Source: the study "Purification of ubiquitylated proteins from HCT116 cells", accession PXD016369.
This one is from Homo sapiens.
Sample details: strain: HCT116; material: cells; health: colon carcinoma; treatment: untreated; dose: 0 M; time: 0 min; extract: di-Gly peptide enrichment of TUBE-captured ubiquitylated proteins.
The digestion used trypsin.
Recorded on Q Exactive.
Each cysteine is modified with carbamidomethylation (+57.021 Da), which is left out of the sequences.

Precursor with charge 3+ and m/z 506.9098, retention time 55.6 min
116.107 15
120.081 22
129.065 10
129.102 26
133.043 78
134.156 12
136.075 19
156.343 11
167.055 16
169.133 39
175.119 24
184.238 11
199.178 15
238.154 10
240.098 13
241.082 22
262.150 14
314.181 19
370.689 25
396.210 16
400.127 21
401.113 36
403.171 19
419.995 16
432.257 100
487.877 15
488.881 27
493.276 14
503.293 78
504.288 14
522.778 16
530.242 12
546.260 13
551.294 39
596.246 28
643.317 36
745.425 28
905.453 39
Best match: QECPVCK(gg)AGISR
Estimated confidence: 99%
Lower-ranked matches: none
PTMs: a diglycine remnant of ubiquitin on K7
Molecular formula: C60H103N21O21S2
Precursor mass error: -0.2 ppm
Cleavages seen: 7 of 11
Protein: E3 ubiquitin-protein ligase RNF5 (RNF5, Q99942)
Protein's organism: Homo sapiens
Precursor neutral mass: 1517.708 Da
Residues the ladder does not order: Q1-C3, P4-V5, G9-I10
Fragment ions: y_1 +R (175.12), y_2 +S (262.15), y_4 +GI (432.26), y_5 +A (503.29), y_6 +K(gg) (745.43), y_7 +C (905.45), y_9^2 +PV (551.29), b_2-18 (240.10), b_2-17 (241.08), b_3-18 (400.13), b_3-17 (401.11), b_5-18 (596.25), int(AG) (129.07), int(K(gg)A) (314.18), immonium C(cam) (133.04)